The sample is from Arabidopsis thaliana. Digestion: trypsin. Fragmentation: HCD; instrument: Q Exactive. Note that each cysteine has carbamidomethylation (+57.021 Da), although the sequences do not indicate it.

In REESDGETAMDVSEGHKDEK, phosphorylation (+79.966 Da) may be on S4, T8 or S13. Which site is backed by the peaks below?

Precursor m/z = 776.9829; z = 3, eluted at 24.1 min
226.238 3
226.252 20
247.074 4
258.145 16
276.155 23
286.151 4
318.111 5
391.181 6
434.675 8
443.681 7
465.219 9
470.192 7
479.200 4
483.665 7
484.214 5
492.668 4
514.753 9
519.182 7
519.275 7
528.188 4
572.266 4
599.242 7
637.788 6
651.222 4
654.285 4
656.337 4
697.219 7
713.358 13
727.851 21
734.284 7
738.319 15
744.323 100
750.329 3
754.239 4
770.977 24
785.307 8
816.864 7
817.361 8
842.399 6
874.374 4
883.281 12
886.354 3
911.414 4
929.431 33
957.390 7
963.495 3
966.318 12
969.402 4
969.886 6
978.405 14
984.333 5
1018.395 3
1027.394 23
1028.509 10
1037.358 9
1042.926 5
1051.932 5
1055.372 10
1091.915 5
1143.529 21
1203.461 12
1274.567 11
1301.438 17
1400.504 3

The site is S4, and the peptide is written REES(ph)DGETAMDVSEGHKDEK. Supporting ion data: b5 at 697.219, y15²⁺ at 816.864 and b7 at 883.281. Fit: S4, not T8. Supporting ion data: y8 at 929.431, y10 at 1143.529 and b11 at 1301.438. Fit: S4, not S13.

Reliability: 99%
Peaks accounted for:
mz,ion
276.155,y2
391.181,y3
519.275,y4
656.337,y5
713.358,y6
842.399,y7
929.431,y8
465.219,y8²⁺
1028.509,y9
514.753,y9²⁺
1143.529,y10
572.266,y10²⁺
1274.567,y11
637.788,y11²⁺
816.864,y15²⁺
874.374,y16²⁺
286.151,b2
697.219,b5
754.239,b6
883.281,b7
984.333,b8
492.668,b8²⁺
1055.372,b9
528.188,b9²⁺
1301.438,b11
651.222,b11²⁺
1400.504,b12
969.886,b17²⁺
1027.394,b18²⁺
1091.915,b19²⁺
258.145,y2-H2O
911.414,y8-H2O
484.214,b4-H3PO4
599.242,b5-H3PO4
785.307,b7-H3PO4
886.354,b8-H3PO4
966.318,b8-H2O
443.681,b8-H3PO4²⁺
483.665,b8-H2O²⁺
957.390,b9-H3PO4
1037.358,b9-H2O
479.200,b9-H3PO4²⁺
519.182,b9-H2O²⁺
1203.461,b11-H3PO4
978.405,b18-H3PO4²⁺
1018.395,b18-H2O²⁺
1042.926,b19-H3PO4²⁺
744.323,parent-H3PO4³⁺
770.977,parent-H2O³⁺
247.074,MD internal
318.111,AMD internal
817.361,y15²⁺ isotope